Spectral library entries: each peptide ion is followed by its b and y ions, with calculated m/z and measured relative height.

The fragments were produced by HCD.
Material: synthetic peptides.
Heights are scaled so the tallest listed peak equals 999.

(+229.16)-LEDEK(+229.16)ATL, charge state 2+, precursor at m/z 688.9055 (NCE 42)
[1034.557, 230] y7
[905.514, 210] y6
[790.487, 330] y5
[716.366, 330] b4
[661.445, 260] y4
[623.358, 280] b7^2
[587.324, 999] b3
[572.834, 240] b6^2
[537.316, 310] b5^2
[472.297, 400] b2
[343.254, 450] b1
[331.226, 70] y4^2
[132.102, 80] y1

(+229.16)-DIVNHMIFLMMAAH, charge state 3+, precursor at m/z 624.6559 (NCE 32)
[1064.509, 50] y9
[939.492, 20] b6
[933.469, 180] y8
[858.945, 20] b13^2
[823.427, 40] b12^2
[820.384, 200] y7
[808.451, 110] b5
[787.908, 50] b11^2
[722.388, 150] b10^2
[673.316, 80] y6
[671.393, 549] b4
[656.868, 290] b9^2
[600.326, 320] b8^2
[560.232, 90] y5
[557.350, 80] b3
[526.792, 290] b7^2
[470.250, 470] b6^2
[458.281, 50] b2
[429.191, 70] y4
[404.729, 999] b5^2
[345.197, 20] b1
[298.151, 80] y3
[227.114, 140] y2
[156.077, 480] y1

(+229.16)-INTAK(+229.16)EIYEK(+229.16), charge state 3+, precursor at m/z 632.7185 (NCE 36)
[1115.682, 20] b6
[910.508, 150] y5
[781.466, 250] y4
[777.451, 599] y9^2
[760.940, 240] b9^2
[720.429, 190] y8^2
[696.419, 210] b8^2
[669.905, 180] y7^2
[668.382, 569] y3
[634.387, 160] y6^2
[629.382, 140] b4
[614.887, 519] b7^2
[558.345, 999] b3
[505.318, 280] y2
[493.824, 240] b5^2
[457.297, 180] b2
[376.276, 509] y1
[343.254, 480] b1

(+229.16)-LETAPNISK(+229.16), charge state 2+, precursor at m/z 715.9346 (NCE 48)
[959.572, 10] y7
[858.525, 30] y6
[855.477, 90] b6
[787.488, 270] y5
[741.434, 20] b5
[690.435, 60] y4
[644.382, 290] b4
[576.392, 130] y3
[573.345, 639] b3
[472.297, 999] b2
[463.308, 450] y2
[376.276, 360] y1
[343.254, 629] b1

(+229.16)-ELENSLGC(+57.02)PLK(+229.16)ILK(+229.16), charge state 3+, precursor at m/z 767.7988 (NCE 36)
[1699.945, 10] b11
[1587.007, 10] y10
[1499.975, 30] y9
[1386.891, 130] y8
[1342.687, 90] b10
[1329.869, 40] y7
[1169.839, 320] y6
[1132.551, 380] b8
[972.092, 320] y13^2
[963.560, 270] b13^2
[959.702, 210] y4
[907.018, 390] b12^2
[850.476, 599] b11^2
[802.414, 400] b5
[794.007, 190] y10^2
[750.491, 140] y9^2
[715.382, 260] b4
[693.949, 350] y8^2
[665.438, 220] y7^2
[602.444, 470] y3
[601.339, 350] b3
[585.423, 999] y6^2
[536.897, 10] y5^2
[489.360, 500] y2
[480.355, 170] y4^2
[472.297, 250] b2
[376.276, 579] y1
[359.213, 490] b1

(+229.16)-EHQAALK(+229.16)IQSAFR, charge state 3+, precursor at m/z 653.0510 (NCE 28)
[1333.815, 166] y10
[1262.778, 166] y9
[1078.657, 166] y7
[892.017, 666] b12^2
[818.483, 333] b11^2
[799.970, 999] y12^2
[782.964, 166] b10^2
[766.405, 333] b5
[739.448, 333] b9^2
[731.441, 500] y11^2
[721.399, 333] y6
[695.367, 166] b4
[675.419, 500] b8^2
[667.411, 500] y10^2
[631.893, 166] y9^2
[624.330, 500] b3
[618.877, 833] b7^2
[608.315, 333] y5
[596.374, 166] y8^2
[496.272, 500] b2
[480.257, 166] y4
[383.706, 333] b5^2
[359.213, 666] b1
[348.187, 333] b4^2
[312.669, 500] b3^2
[175.119, 999] y1

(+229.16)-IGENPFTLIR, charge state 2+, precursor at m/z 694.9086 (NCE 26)
[1214.698, 360] b9
[1101.614, 210] b8
[1046.563, 500] y9
[989.541, 130] y8
[988.530, 150] b7
[887.482, 100] b6
[860.499, 370] y7
[746.456, 240] y6
[649.403, 30] y5
[643.361, 430] b4
[529.318, 519] b3
[502.335, 50] y4
[495.274, 110] y8^2
[401.287, 60] y3
[400.276, 100] b2
[343.254, 779] b1
[288.203, 60] y2
[175.119, 999] y1

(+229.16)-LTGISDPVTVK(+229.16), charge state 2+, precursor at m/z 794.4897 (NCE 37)
[1245.725, 90] y10
[1212.704, 30] b10
[1144.677, 50] y9
[1113.635, 50] b9
[1087.656, 20] y8
[1012.588, 80] b8
[974.572, 130] y7
[913.519, 40] b7
[887.540, 60] y6
[816.466, 999] b6
[772.513, 989] y5
[701.440, 100] b5
[675.460, 40] y4
[614.407, 210] b4
[576.392, 330] y3
[501.323, 270] b3
[475.344, 190] y2
[444.302, 160] b2
[376.276, 460] y1
[343.254, 320] b1